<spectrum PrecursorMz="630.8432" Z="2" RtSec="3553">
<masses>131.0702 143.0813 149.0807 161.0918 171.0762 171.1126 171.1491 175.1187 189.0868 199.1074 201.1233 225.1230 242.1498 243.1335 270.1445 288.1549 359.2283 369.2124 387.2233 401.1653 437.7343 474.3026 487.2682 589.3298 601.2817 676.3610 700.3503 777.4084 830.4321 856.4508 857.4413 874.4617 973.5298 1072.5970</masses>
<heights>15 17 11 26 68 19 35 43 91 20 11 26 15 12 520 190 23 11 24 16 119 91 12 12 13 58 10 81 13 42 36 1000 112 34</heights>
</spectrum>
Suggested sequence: STVVPTSDSLVR
Probability: 0.99
Modifications: none
Formula: C53H93N15O20
Theoretical neutral mass: 1259.6721 Da
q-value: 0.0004
From protein: Uncharacterized protein (AXG93_163s1270, A0A176VCA7)
Observed mass: 1259.672 Da
Termini: one end was not made by the enzyme
Peak annotations:
161.0918  a2
171.0762  b2-H2O
171.1126  int. PT-CO
175.1187  y1
189.0868  b2
199.1074  int. PT
201.1233  int. TV
270.1445  b3-H2O
288.1549  b3
359.2283  a4
369.2124  b4-H2O
387.2233  b4
401.1653  int. PTSD
437.7343  y8^2+
474.3026  y4
487.2682  y9^2+
589.3298  y5
601.2817  int. PTSDSL
676.3610  y6
777.4084  y7
856.4508  y8-H2O
857.4413  y8-NH3
874.4617  y8
973.5298  y9
1072.5970  y10

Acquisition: Organism of origin: Marchantia polymorpha. The sample was digested using trypsin. Fragment spectra were generated by HCD and measured on Orbitrap Exploris 480.